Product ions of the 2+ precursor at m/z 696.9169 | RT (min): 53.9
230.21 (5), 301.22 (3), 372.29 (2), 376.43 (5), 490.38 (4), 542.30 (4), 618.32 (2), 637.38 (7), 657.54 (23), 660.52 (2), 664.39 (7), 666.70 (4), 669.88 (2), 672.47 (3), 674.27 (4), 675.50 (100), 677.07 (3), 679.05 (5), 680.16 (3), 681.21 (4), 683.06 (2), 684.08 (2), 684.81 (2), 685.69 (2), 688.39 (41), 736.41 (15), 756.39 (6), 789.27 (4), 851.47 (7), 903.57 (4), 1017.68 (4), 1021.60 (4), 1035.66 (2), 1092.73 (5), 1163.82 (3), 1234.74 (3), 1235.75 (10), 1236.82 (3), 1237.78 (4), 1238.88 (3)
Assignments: 688.39 (precursor-H2O++) | 657.54 (b4) | 736.41 (y4) | 637.38 (y3) | 851.47 (y5) | 756.39 (b5) | 1092.73 (y7) | 376.43 (y1) | 490.38 (y2) | 542.30 (b3) | 1017.68 (b7) | 903.57 (b6) | 1021.60 (y6) | 301.22 (b1) | 372.29 (b2)
Best hit: (tmt)-AAK(ac)DVFNK(tmt)
ID confidence: very strong
Other possibilities: none
Modified residues: a TMT 6/10/11-plex tag on the N-terminus, acetylation on K3 and a TMT 6/10/11-plex tag on K8; Chemical formula: C58[13C]8H107N13[15N]2O17; Calculated mass: 1391.8178 Da; Precursor error: +1.0 ppm; Matched intensity: 42%; Observed mass: 1391.819 Da; Residues whose order the peaks leave open: none

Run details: The material is from Homo sapiens. Recorded for this sample: material: cells; health: high grade serous ovarian cancer; extract: acetyl-lysine peptide enrichment (acetylome); multiplexed conditions: cell line pairs (platinum-sensitive and resistant), carboplatin 8 h, 24 h or vehicle, plus bridge channel. Proteins were digested with trypsin. These are CID spectra acquired on Orbitrap Fusion. MS2 resolution: low (0.5 m/z tolerance).